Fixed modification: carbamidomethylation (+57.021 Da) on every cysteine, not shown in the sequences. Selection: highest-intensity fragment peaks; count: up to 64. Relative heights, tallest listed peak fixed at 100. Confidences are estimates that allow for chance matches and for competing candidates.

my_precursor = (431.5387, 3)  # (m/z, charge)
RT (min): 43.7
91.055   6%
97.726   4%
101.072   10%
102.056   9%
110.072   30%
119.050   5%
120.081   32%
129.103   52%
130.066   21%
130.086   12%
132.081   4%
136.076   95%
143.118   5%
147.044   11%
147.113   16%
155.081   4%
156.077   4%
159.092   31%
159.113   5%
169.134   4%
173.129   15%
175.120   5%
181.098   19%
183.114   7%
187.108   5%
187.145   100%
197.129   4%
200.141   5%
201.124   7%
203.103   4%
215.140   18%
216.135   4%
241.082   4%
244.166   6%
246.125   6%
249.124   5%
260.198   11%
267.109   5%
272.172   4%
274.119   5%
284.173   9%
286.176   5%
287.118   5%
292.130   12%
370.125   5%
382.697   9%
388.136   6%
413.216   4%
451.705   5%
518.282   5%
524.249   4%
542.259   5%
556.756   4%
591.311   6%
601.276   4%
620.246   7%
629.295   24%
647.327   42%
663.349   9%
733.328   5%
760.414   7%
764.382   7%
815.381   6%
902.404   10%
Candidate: YQVSWSEEHK (prob. 0.99)
Modifications: none
Chemical formula: C58H81N15O19
Calculated monoisotopic mass: 1291.5833 Da
Precursor mass error: +8.5 ppm
Matched intensity: 42%
Bonds covered: 7 of 9
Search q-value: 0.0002
Residues whose order the peaks leave open: Y1-Q2, S4-W5
Peak identities: y1 = 147.113; y2 = 284.173; y3 = 413.216; y4 = 542.259; y5 = 629.295; y7 = 902.404; y7++ = 451.705; b2 = 292.130; y1-H2O = 129.103; y1-NH3 = 130.086; y4-H2O = 524.249; y9-NH3++ = 556.756; b2-H2O = 274.119; b6-H2O = 733.328; imm Q = 101.072; imm E = 102.056; imm H = 110.072; imm Y = 136.076; imm W = 159.092

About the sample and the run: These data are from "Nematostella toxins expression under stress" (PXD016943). This one is from Nematostella vectensis. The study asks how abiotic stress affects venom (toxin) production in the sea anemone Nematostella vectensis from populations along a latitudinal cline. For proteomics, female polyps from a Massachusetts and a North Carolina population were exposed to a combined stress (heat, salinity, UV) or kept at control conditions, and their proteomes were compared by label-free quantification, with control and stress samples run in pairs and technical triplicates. Conditions of this sample: material: whole polyps (3 females pooled); strain: North Carolina population; treatment: control (20 °C, normal conditions). The proteins underwent trypsin digestion. These are HCD spectra acquired on Q Exactive.